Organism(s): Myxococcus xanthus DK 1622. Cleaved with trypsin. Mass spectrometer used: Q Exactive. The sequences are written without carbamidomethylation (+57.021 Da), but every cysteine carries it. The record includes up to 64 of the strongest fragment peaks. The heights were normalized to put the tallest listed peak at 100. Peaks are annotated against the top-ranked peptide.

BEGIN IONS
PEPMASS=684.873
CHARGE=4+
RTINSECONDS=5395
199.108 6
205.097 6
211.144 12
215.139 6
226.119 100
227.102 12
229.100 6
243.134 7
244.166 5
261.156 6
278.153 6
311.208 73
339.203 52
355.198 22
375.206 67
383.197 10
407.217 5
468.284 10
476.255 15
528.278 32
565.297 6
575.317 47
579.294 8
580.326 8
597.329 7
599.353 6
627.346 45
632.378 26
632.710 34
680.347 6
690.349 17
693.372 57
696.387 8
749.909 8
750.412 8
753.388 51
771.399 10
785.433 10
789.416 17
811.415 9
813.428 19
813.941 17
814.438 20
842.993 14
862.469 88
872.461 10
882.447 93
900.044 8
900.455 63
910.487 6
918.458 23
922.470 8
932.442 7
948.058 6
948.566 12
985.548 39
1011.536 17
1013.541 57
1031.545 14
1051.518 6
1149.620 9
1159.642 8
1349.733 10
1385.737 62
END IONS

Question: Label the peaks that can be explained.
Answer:
* 199.108 = internal TP
* 211.144 = internal LP
* 215.139 = internal EI-CO
* 226.119 = internal PGA
* 227.102 = internal PE
* 229.100 = internal PM
* 243.134 = internal EI
* 278.153 = y2
* 339.203 = internal LPGA
* 355.198 = internal PEK
* 375.206 = y3
* 407.217 = b6 2+
* 468.284 = internal IPEK
* 476.255 = y4
* 528.278 = b4
* 565.297 = internal PGAIPE
* 575.317 = y5
* 580.326 = y10 2+
* 597.329 = internal PEKIE
* 599.353 = a5
* 627.346 = b5
* 690.349 = y6
* 693.372 = y12 2+
* 749.909 = y13 2+
* 750.412 = y13 2+ iso1
* 771.399 = y7-H2O
* 785.433 = y14 2+
* 789.416 = y7
* 813.428 = b6
* 813.941 = y15 2+
* 814.438 = y15 2+ iso1
* 862.469 = y16 2+
* 872.461 = a7
* 882.447 = b7-H2O
* 900.455 = b7
* 910.487 = y17-NH3 2+
* 918.458 = y8
* 985.548 = a8
* 1013.541 = b8
* 1031.545 = y9
* 1159.642 = y10
* 1385.737 = y12

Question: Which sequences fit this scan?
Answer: REIEVWSLPGAIPEKIEVDVTPMK
Confidence: firm

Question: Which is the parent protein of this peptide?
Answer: Large ribosomal subunit protein bL25 (rplY, Q1D293), residues 131 to 154.

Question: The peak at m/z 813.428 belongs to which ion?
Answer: The peak at m/z 813.428 belongs to b6, i.e. the first 6 residues (REIEVW), charge 1+.